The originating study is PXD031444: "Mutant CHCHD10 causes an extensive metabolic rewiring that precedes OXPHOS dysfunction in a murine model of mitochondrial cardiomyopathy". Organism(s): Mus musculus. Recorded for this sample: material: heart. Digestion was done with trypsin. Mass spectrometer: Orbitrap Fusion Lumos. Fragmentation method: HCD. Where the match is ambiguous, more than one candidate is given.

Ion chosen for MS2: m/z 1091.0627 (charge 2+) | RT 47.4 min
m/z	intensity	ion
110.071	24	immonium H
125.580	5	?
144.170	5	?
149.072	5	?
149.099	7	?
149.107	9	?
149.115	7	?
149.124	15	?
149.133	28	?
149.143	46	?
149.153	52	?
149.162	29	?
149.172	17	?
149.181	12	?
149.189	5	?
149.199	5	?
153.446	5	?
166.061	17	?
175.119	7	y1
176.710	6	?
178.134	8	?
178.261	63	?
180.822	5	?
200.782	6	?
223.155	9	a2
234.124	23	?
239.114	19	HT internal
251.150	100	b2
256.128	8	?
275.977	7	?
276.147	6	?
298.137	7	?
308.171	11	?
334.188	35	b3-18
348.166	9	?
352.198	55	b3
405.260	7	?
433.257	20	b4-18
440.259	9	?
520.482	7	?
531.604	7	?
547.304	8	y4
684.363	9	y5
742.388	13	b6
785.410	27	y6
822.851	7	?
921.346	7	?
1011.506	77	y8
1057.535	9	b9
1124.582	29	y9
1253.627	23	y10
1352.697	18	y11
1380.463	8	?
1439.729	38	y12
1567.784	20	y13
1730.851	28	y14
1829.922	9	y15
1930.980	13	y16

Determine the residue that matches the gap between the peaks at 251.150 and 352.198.
The gap is 101.048, which matches threonine (T), residue mass 101.048.

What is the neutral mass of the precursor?
By the relation M = (m/z − 1.00728) × 2, M is 2180.111 Da.

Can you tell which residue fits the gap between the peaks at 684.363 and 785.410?
Between the peaks lies a gap of 101.047, matching threonine (T), for which the residue mass is 101.048.

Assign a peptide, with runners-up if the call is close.
LHTVYQSVELPETHQMLR (near certain, 99%)

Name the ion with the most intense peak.
The identity of the m/z 251.150 peak is b2: the first 2 residues (LH), charge 1+.

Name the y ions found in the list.
y1, y4, y5, y6, y8, y9, y10, y11, y12, y13, y14, y15 and y16.

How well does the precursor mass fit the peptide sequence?
The calculated m/z is 1091.0597, so the error is +2.8 ppm.

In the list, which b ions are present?
b2, b3, b6 and b9.